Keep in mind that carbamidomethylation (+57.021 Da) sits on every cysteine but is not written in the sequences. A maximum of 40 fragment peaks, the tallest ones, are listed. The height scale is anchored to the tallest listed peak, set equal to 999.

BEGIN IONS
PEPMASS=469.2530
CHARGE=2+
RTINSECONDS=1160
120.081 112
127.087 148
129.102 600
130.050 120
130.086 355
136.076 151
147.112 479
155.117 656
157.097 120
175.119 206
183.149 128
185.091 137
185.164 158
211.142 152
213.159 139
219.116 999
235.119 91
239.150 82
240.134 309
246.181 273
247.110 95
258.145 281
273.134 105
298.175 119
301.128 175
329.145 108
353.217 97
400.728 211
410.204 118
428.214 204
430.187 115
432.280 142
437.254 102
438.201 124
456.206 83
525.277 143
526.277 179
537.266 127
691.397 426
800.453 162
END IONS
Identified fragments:
m/z 147.112: y1 +K
m/z 246.181: y2 +V
m/z 432.280: y4 +SV
m/z 691.397: y7 +GTT
m/z 247.110: b2 +M[Oxidation]V
m/z 129.102: y1-H2O
m/z 130.086: y1-NH3
m/z 240.134: b3-CH4SO
m/z 219.116: a2
m/z 437.254: precursor-CH4SO^2+
m/z 258.145: VGT internal
Possible sequences:
- M[Oxidation]VGTTSVVK (very strong)
Modified residues: oxidation on M1 | Molecular formula: C39H72N10O14S | Monoisotopic mass: 936.4950 Da | Share of listed intensity explained: 48% | Bond coverage: 4 of 8 | Protein match: Transcriptional regulator QRICH1 (Qrich1, Q3UA37) | Taxon: Mus musculus

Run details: The sample originates from Mus musculus. Proteomic profiling of mouse male germ cells isolated at nine sub-stages of spermatogenesis, from spermatogonia through meiosis to round spermatids. Each sample's peptides were split into five high-pH fractions and each fraction was analysed three times. Sample details: material: male germ cells; fraction: fraction 4. Cleavage enzyme: trypsin. Instrument: Q Exactive HF, HCD.